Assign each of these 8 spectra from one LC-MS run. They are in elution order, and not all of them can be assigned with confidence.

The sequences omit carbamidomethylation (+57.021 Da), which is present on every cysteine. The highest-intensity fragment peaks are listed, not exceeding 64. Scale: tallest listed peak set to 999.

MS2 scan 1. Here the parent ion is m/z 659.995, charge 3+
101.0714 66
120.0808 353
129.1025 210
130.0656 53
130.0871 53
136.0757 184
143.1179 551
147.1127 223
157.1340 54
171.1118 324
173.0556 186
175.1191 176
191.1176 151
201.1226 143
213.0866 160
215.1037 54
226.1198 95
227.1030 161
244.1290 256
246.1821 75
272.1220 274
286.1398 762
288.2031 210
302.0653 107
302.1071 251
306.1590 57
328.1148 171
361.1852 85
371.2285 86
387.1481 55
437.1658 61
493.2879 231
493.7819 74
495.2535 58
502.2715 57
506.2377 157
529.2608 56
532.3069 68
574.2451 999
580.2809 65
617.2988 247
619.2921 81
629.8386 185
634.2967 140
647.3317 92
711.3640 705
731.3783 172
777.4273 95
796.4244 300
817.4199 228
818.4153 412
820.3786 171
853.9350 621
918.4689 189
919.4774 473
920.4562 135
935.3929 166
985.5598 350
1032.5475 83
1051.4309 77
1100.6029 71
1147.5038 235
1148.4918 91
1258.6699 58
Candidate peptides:
#1 N[+0.9840]GVDGIYSADPLKDQSAVK - 98%
Modifications: deamidation on N1 | Backbone bonds with an ion: 11 of 18 | Organism: Liquorilactobacillus hordei
Ion assignments: 101.0714 -> immonium Q | 129.1025 -> y1-H2O | 130.0871 -> y1-NH3 | 136.0757 -> immonium Y | 147.1127 -> y1 | 173.0556 -> b2 | 244.1290 -> a3 | 246.1821 -> y2 | 272.1220 -> b3 | 286.1398 -> internal DGI | 387.1481 -> b4 | 437.1658 -> internal YSAD | 493.2879 -> y9^2+ | 532.3069 -> y5 | 629.8386 -> y12^2+ | 647.3317 -> y6 | 711.3640 -> y13^2+ | 796.4244 -> y15^2+ | 853.9350 -> y16^2+ | 985.5598 -> y9 | 1100.6029 -> y10 | 1258.6699 -> y12

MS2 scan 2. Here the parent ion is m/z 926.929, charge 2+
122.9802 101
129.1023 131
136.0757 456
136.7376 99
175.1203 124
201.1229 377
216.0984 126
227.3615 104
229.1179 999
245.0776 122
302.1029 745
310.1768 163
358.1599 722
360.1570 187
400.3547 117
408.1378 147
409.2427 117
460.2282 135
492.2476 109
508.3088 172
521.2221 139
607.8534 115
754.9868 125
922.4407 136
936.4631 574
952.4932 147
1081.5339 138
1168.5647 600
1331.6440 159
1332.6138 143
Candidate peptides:
#1 LDEYYSEDSELVVYK as its M+1 isotope - 99%
Modifications: none | Backbone bonds with an ion: 9 of 14 | Organism: Liquorilactobacillus hordei
Ion assignments: 129.1023 -> y1-H2O | 136.0757 -> immonium Y | 201.1229 -> a2 | 229.1179 -> b2 | 245.0776 -> internal DE | 310.1768 -> y2 | 358.1599 -> b3 | 408.1378 -> internal DEY | 409.2427 -> y3 | 508.3088 -> y4 | 521.2221 -> b4 | 952.4932 -> y8 | 1081.5339 -> y9 | 1168.5647 -> y10 | 1331.6440 -> y11

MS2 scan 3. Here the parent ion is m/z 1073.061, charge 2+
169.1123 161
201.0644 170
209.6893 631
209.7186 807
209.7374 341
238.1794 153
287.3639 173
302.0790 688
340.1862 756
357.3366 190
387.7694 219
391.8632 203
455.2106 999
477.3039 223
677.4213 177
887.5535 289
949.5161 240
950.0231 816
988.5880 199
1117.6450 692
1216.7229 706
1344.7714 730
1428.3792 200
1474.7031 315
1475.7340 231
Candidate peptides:
#1 DMPLEDVQVETPITVTTKK as its M+1 isotope - 90%
Modifications: none | Backbone bonds with an ion: 8 of 18 | Organism: Liquorilactobacillus hordei
Ion assignments: 340.1862 -> internal PLE | 455.2106 -> internal PLED | 477.3039 -> y4 | 677.4213 -> y6 | 887.5535 -> y8 | 949.5161 -> y17^2+ | 950.0231 -> y17^2+ iso1 | 988.5880 -> y9 | 1117.6450 -> y10 | 1216.7229 -> y11 | 1344.7714 -> y12

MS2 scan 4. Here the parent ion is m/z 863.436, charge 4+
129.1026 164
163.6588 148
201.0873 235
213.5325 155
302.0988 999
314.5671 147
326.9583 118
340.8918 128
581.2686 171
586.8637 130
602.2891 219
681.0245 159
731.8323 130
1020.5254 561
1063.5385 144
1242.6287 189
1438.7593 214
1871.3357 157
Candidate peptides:
#1 KYELDTAELTM[+15.9949]VPQNYVPVPEDKVEQLER as its M+1 isotope - 60%
Ion assignments: 602.2891 -> internal PQNYV | 1020.5254 -> y17^2+ | 1063.5385 -> b9 | 1242.6287 -> y10 | 1438.7593 -> y12

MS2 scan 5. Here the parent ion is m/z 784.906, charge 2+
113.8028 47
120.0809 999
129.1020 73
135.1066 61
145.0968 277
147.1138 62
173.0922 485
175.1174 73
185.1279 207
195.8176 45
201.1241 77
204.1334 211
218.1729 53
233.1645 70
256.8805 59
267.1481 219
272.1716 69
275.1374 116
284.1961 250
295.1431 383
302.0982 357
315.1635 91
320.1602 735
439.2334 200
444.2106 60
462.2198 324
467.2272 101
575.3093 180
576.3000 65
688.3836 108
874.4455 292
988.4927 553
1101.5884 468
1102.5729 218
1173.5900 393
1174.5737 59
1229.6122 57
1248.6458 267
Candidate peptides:
#1 TAFFLNGELIEEGK as its M+1 isotope - 99%
Modifications: none | Backbone bonds with an ion: 10 of 13 | Organism: Liquorilactobacillus hordei
Ion assignments: 120.0809 -> immonium F | 129.1020 -> y1-H2O | 145.0968 -> a2 | 147.1138 -> y1 | 173.0922 -> b2 | 204.1334 -> y2 | 267.1481 -> internal FF-CO | 295.1431 -> internal FF | 315.1635 -> y3-H2O | 320.1602 -> b3 | 439.2334 -> a4 | 444.2106 -> y4-H2O | 462.2198 -> y4 | 467.2272 -> b4 | 575.3093 -> y5 | 688.3836 -> y6 | 874.4455 -> y8 | 988.4927 -> y9 | 1101.5884 -> y10 | 1248.6458 -> y11

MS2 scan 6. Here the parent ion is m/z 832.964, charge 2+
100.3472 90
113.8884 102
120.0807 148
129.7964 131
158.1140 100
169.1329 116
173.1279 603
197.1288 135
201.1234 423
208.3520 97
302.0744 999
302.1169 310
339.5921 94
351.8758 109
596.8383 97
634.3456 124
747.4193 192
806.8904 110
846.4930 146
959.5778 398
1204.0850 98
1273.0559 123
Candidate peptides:
#1 TVFSN[+0.9840]GVLVLGTDLTK - 50%
#2 TVFSNGVLVLGTDLTK as its M+1 isotope - 40%
A deamidated peptide is hard to tell from a heavier isotope of the unmodified one.
Organism: Liquorilactobacillus hordei
Ion assignments (top candidate): 120.0807 -> immonium F | 173.1279 -> a2 | 201.1234 -> b2 | 634.3456 -> y6 | 747.4193 -> y7 | 846.4930 -> y8 | 959.5778 -> y9

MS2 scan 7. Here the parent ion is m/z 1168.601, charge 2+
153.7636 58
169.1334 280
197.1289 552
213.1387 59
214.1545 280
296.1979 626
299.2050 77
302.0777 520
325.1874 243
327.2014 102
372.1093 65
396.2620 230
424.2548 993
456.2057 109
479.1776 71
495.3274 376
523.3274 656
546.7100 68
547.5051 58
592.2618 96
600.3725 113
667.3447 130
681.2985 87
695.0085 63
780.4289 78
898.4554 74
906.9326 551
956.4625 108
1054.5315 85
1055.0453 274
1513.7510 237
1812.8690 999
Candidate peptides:
#1 AGVPVVPGGDTEFTDLISGSAFAK as its M+1 isotope - 90%
Modifications: none | Backbone bonds with an ion: 7 of 23 | Organism: Liquorilactobacillus hordei
Ion assignments: 169.1334 -> internal VP-CO | 197.1289 -> internal VP | 296.1979 -> internal VPV | 325.1874 -> b4 | 396.2620 -> a5 | 424.2548 -> b5 | 495.3274 -> a6 | 523.3274 -> b6 | 667.3447 -> y7 | 780.4289 -> y8 | 906.9326 -> y18^2+ | 956.4625 -> y19^2+ | 1054.5315 -> y21^2+ | 1812.8690 -> b19

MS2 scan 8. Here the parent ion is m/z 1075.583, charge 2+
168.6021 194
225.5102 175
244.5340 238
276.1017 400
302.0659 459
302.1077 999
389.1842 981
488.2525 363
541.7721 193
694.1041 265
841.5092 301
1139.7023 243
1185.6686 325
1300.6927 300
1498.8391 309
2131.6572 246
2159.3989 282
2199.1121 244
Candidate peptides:
#1 M[+15.9949]QLVYVVDPITDDGITLLK as its M+1 isotope - 90%
Modifications: oxidation on M1 | Backbone bonds with an ion: 6 of 18 | Organism: Liquorilactobacillus hordei
Ion assignments: 276.1017 -> b2 | 389.1842 -> b3 | 488.2525 -> b4 | 1185.6686 -> y11 | 1300.6927 -> y12 | 1498.8391 -> y14

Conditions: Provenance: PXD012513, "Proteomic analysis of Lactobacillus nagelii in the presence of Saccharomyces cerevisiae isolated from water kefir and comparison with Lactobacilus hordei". Proteins were proteolysed with trypsin. Setup: Q Exactive HF, HCD.